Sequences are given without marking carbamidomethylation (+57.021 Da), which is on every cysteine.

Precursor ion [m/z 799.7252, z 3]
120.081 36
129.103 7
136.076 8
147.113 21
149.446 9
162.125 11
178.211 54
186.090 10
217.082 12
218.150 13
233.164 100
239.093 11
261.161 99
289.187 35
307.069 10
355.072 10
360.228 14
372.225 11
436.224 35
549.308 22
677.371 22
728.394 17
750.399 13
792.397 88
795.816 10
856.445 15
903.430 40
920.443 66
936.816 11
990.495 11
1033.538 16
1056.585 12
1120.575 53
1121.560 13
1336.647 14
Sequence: FLVASTGQEGASESLQDQLM[Oxidation]AAK [0.99]
Modified residues: oxidation on M20 | Elemental formula: C101H165N27O38S | Monoisotopic mass: 2396.1530 Da | Matched intensity: 79% | Cleavages seen: 14 of 22 | Protein's organism: Trichoplusia ni | Precursor neutral mass: 2396.154 Da | Residues whose order the peaks leave open: F1-L2, A4-G10, S12-E13
Peak assignments:
120.081 36 F immonium
129.103 7 y1-H2O
136.076 8 ?
147.113 21 y1
149.446 9 ?
162.125 11 ?
178.211 54 ?
186.090 10 ?
217.082 12 internal-SE
218.150 13 y2
233.164 100 a2
239.093 11 ?
261.161 99 b2
289.187 35 y3
307.069 10 ?
355.072 10 ?
360.228 14 b3
372.225 11 y4-CH4SO
436.224 35 y4
549.308 22 y5
677.371 22 y6
728.394 17 y7-CH4SO
750.399 13 ?
792.397 88 y7
795.816 10 ?
856.445 15 ?
903.430 40 y8-NH3
920.443 66 y8
936.816 11 ?
990.495 11 b10
1033.538 16 y9
1056.585 12 ?
1120.575 53 y10
1121.560 13 ?
1336.647 14 y12

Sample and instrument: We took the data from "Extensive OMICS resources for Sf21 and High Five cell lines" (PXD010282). Species in the dataset: Spodoptera frugiperda and Trichoplusia ni. Sample details: strain: High Five; material: cells; extract: tryptic peptides, high pH reversed-phase prefractionated; method: MaxQuant Andromeda peak list, HCD FTMS. Proteins were proteolysed with trypsin. The software merged each recognised isotope cluster into one peak at charge 1.